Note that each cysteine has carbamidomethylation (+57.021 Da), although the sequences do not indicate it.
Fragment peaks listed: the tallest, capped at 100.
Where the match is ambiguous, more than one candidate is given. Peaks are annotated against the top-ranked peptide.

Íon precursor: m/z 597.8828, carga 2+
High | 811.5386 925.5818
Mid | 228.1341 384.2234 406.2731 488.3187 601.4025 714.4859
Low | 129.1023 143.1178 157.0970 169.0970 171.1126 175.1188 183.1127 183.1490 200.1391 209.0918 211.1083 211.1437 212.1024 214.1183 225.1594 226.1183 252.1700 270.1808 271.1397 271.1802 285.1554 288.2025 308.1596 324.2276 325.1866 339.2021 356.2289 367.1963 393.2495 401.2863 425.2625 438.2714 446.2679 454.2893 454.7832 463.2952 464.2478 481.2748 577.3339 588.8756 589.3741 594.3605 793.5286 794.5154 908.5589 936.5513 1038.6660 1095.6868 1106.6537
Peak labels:
m/z 175.12: y1
m/z 288.20: y2
m/z 401.29: y3
m/z 488.32: y4
m/z 601.40: y5
m/z 714.49: y6
m/z 811.54: y7
m/z 406.27: y7^2
m/z 925.58: y8
m/z 463.30: y8^2
m/z 1038.67: y9
m/z 1095.69: y10
m/z 157.10: b2
m/z 270.18: b3
m/z 384.22: b4
m/z 481.27: b5
m/z 594.36: b6
m/z 793.53: y7-H2O
m/z 794.52: y7-NH3
m/z 908.56: y8-NH3
m/z 454.29: y8-H2O^2
m/z 454.78: y8-NH3^2
m/z 252.17: b3-H2O
m/z 367.20: b4-NH3
m/z 464.25: b5-NH3
m/z 577.33: b6-NH3
m/z 129.10: a2
m/z 356.23: a4
m/z 588.88: precursor-H2O^2
m/z 589.37: precursor-NH3^2
m/z 143.12: GI-CO internal
m/z 171.11: GI internal
m/z 183.15: PL-CO internal
m/z 200.14: IN-CO internal
m/z 211.14: PL internal
m/z 212.10: NP internal
m/z 228.13: IN internal
m/z 285.16: GIN internal
m/z 324.23: PLL internal
m/z 325.19: INP internal
m/z 438.27: INPL internal
Putative peptide: VGINPLLSILR (confidence 0.99)
PTMs: none
Formula: C55H99N15O14
Calculated monoisotopic mass: 1193.7496 Da
Precursor error: +1.2 ppm
Protein: Oxidoreductase NAD-binding domain-containing protein 1 (OXNAD1, Q96HP4)
Stretches of unproven order: none

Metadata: The sample material stems from Homo sapiens. These are HCD spectra.